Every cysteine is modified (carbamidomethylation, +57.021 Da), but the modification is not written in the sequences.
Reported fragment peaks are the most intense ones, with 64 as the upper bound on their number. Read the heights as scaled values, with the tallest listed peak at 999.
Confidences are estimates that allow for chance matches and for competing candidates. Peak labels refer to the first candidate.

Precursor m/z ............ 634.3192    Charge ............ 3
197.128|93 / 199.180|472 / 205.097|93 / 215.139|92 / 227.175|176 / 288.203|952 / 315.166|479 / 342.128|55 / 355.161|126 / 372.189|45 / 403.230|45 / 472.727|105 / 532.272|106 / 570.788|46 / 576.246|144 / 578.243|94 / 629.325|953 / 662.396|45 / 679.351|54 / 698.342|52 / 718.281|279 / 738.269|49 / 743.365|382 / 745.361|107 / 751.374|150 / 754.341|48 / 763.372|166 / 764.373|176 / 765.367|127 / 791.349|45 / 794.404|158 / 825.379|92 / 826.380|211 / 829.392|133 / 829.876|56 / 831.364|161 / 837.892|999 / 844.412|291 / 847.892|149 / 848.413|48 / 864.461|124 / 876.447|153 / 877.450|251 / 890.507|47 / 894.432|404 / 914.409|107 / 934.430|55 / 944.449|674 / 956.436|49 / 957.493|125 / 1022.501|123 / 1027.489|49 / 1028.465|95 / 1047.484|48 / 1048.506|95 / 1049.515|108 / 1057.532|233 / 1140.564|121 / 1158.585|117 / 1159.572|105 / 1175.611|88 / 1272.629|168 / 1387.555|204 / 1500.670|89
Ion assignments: 288.203 -> y2, 403.230 -> y3, 532.272 -> y4, 629.325 -> y5, 315.166 -> y5^2, 743.365 -> y6, 372.189 -> y6^2, 844.412 -> y7, 957.493 -> y8, 837.892 -> y14^2, 894.432 -> y15^2, 227.175 -> b2, 944.449 -> b8, 472.727 -> b8^2, 1057.532 -> b9, 1158.585 -> b10, 1272.629 -> b11, 1140.564 -> b10-18, 570.788 -> b10-18^2, 199.180 -> a2, 197.128 -> LT-18 internal, 215.139 -> LT internal, 342.128 -> PED internal
Candidate: ILADRMEDLTNPEDIR
Estimated confidence: secure, 99%
Chemical formula: C79H133N23O29S
Theoretical neutral mass: 1899.9360 Da
Precursor mass error: -0.1 ppm
Matched intensity: 61%
Cleavages seen: 9 of 15
From protein: Ribosome biogenesis protein BMS1 homolog (BMS1, Q14692)
Residues: 256-271
Measured neutral mass: 1899.936 Da
Order taken from the database: A3-D8, I15-R16

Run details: Biological source: Homo sapiens. The sample: run type: fraction series; material: cell lysate tryptic digest; method: 2D SCX-RP UHPLC-MS/MS, long gradients; fraction: SCX 50 mM salt step. Acquired with HCD fragmentation.